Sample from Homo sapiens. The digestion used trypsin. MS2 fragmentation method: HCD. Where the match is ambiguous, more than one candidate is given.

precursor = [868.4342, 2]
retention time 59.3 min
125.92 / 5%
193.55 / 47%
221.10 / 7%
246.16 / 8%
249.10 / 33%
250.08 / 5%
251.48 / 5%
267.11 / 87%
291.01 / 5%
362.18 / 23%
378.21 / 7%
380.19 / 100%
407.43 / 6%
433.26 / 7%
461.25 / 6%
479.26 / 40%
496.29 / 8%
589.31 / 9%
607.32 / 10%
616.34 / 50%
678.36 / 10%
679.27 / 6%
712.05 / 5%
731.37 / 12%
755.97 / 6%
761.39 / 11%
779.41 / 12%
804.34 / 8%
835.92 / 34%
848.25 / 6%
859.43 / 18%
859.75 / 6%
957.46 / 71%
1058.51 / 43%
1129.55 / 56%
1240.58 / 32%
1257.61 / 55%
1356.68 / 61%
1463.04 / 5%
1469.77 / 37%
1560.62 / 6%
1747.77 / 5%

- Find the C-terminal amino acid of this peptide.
  Arginine, i.e. R.

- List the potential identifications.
  EHLVQATPEN[+0.9840]LQEAR, 98%

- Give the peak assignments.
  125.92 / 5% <?>
193.55 / 47% <?>
221.10 / 7% <?>
246.16 / 8% <y2>
249.10 / 33% <b2-H2O>
250.08 / 5% <?>
251.48 / 5% <?>
267.11 / 87% <b2>
291.01 / 5% <?>
362.18 / 23% <b3-H2O>
378.21 / 7% <?>
380.19 / 100% <b3>
407.43 / 6% <?>
433.26 / 7% <?>
461.25 / 6% <b4-H2O>
479.26 / 40% <b4>
496.29 / 8% <?>
589.31 / 9% <b5-H2O>
607.32 / 10% <b5>
616.34 / 50% <y5>
678.36 / 10% <b6>
679.27 / 6% <?>
712.05 / 5% <?>
731.37 / 12% <y6>
755.97 / 6% <?>
761.39 / 11% <b7-H2O>
779.41 / 12% <b7>
804.34 / 8% <?>
835.92 / 34% <?>
848.25 / 6% <?>
859.43 / 18% <parent-H2O 2+>
859.75 / 6% <?>
957.46 / 71% <y8>
1058.51 / 43% <y9>
1129.55 / 56% <y10>
1240.58 / 32% <y11-NH3>
1257.61 / 55% <y11>
1356.68 / 61% <y12>
1463.04 / 5% <?>
1469.77 / 37% <y13>
1560.62 / 6% <?>
1747.77 / 5% <?>